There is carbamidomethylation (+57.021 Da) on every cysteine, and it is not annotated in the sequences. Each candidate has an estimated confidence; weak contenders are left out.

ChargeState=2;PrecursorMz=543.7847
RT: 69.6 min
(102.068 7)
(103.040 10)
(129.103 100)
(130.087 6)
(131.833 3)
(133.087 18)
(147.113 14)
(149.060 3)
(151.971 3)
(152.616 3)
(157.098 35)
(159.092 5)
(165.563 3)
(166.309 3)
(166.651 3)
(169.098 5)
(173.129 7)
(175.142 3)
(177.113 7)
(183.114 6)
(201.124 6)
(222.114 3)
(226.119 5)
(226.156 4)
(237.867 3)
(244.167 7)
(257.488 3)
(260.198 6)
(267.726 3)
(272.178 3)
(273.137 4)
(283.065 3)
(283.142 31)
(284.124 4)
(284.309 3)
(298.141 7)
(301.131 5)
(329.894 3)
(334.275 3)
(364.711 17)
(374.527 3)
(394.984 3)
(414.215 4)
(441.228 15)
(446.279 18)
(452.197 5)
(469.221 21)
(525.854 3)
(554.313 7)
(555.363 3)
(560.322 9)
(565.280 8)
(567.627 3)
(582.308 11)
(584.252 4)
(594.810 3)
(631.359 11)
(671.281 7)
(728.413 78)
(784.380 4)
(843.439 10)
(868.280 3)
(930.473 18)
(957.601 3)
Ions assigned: y1 147.113; y2 260.198; y3 446.279; y4 560.322; y5 631.359; y6 728.413; y6++ 364.711; y7 843.439; y8 930.473; b1 157.098; y1-NH3 130.087; b2-H2O 226.119; a1 129.103; internal PA 169.098; internal NW-CO 273.137; internal PAN 283.142; internal DPA 284.124; internal NW 301.131; internal NWL 414.215; internal PANW 469.221; internal PANWL 582.308; imm. W 159.092
Possible identities:
1. (carb)-LSDPANWLK | very high
Modified residues: carbamylation on the N-terminus | Chemical formula: C49H75N13O15 | Calculated monoisotopic mass: 1085.5506 Da | Source protein: Cadherin-2 (CDH2, P19022) | Species: Homo sapiens

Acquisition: Sample from Homo sapiens. The sample: clinical group: histologically normal; time: adult; material: heart; extract: basic reversed-phase peptide fractionation; method: basic reversed-phase fractionation, LTQ Orbitrap Velos; fraction: 19. Digestion of the proteins employed trypsin. The peptide ions were fragmented by HCD.